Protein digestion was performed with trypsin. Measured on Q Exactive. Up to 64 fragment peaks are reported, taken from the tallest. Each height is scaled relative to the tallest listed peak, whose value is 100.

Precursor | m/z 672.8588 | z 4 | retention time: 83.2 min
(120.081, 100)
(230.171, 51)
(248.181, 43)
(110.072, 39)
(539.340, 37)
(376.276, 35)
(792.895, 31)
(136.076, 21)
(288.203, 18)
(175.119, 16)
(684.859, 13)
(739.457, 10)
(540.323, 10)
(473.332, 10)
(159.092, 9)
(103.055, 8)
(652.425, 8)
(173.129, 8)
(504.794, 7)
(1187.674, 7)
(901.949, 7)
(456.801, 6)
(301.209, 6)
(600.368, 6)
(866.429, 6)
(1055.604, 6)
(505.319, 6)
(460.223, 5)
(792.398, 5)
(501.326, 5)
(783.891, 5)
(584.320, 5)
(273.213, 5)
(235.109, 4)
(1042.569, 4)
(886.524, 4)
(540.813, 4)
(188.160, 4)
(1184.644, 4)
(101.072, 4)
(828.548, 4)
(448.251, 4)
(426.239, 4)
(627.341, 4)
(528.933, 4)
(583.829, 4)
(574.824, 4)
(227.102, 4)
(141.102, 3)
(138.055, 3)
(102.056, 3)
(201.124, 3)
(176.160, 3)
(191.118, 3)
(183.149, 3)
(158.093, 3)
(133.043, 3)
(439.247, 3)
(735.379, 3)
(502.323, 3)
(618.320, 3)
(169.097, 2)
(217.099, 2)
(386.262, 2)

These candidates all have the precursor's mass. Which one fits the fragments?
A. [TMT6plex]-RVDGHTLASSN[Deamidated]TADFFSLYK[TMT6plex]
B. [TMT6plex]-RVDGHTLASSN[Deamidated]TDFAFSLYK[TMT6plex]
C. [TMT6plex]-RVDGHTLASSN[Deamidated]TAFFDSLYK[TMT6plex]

Best fit: B
Ion types: b and y; matched: 14 for A, 16 for B and 12 for C.

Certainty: confident, 98%
Interpreted peaks: y1 376.276, y2 539.340, y3 652.425, y4 739.457, y5 886.524, b3 600.368, b6²⁺ 448.251, b7²⁺ 504.794, b9²⁺ 583.829, b10²⁺ 627.341, b11²⁺ 684.859, b12²⁺ 735.379, b13²⁺ 792.895, b13³⁺ 528.933, b14²⁺ 866.429, b15²⁺ 901.949, b6-H2O²⁺ 439.247, b9-H2O²⁺ 574.824, b13-H2O²⁺ 783.891, internal SL-CO 173.129, internal SL 201.124, internal FS-H2O 217.099, internal FS 235.109, imm. H 110.072, imm. F 120.081, imm. Y 136.076, whole tag 230.171